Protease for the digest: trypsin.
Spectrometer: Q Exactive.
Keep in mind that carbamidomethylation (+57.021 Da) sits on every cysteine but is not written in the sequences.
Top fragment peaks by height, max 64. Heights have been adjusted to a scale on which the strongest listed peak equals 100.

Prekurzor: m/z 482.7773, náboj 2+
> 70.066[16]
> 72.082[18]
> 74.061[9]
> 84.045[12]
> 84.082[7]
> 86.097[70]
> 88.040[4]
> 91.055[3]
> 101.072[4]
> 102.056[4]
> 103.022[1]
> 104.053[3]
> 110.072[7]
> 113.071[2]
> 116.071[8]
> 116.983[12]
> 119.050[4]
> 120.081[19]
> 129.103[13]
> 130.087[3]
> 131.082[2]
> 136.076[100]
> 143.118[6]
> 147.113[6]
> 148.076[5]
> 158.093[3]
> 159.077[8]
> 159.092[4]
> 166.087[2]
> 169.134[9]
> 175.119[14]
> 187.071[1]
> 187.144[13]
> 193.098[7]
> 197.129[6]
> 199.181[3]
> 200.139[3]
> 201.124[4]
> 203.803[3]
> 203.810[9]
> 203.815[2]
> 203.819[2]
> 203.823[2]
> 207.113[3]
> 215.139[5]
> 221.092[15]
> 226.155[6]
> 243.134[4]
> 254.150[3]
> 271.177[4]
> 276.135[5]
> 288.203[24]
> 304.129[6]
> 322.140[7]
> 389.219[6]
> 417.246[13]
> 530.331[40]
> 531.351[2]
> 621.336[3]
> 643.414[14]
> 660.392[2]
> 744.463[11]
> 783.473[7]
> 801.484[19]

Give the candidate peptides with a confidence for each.
* YGTILEIR: 99%

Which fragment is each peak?
y1 175.119
y2 288.203
y3 417.246
y4 530.331
y5 643.414
y6 744.463
y7 801.484
b2 221.092
b3 322.140
y1-NH3 158.093
y2-NH3 271.177
y7-H2O 783.473
b3-H2O 304.129
a2 193.098
internal GT-CO 131.082
internal GT 159.077
internal TI-CO 187.144
internal TI-H2O 197.129
internal TI 215.139
internal LE 243.134
immonium T 74.061
immonium E-H2O 84.045
immonium L/I 86.097
immonium E 102.056
immonium Y 136.076